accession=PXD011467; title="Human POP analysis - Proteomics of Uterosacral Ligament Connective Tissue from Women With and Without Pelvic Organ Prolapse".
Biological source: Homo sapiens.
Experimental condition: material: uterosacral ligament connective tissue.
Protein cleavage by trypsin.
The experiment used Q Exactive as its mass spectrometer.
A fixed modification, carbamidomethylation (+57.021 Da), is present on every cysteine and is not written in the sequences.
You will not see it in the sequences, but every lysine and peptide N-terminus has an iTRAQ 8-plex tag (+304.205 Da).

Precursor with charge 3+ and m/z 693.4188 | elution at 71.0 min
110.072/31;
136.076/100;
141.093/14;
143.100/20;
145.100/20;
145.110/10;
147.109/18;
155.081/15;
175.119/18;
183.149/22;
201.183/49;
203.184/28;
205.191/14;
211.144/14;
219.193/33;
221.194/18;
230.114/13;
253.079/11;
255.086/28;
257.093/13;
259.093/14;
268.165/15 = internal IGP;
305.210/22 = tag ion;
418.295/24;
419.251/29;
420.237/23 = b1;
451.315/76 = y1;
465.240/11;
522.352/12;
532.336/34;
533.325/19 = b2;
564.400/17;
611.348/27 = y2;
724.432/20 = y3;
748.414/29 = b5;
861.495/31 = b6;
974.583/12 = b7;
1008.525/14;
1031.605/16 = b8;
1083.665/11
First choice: DIASGLIGPLIICK
Estimated confidence: 0.99
Competing matches: nothing close
Monoisotopic mass: 2077.2431 Da
Precursor error: -4.1 ppm
Backbone bonds with an ion: 9 of 13
Protein match: Ceruloplasmin (CP, P00450)
Residues: 188-201
Measured neutral mass: 2077.235 Da
Residues the ladder does not order: A3-G5, P9-I11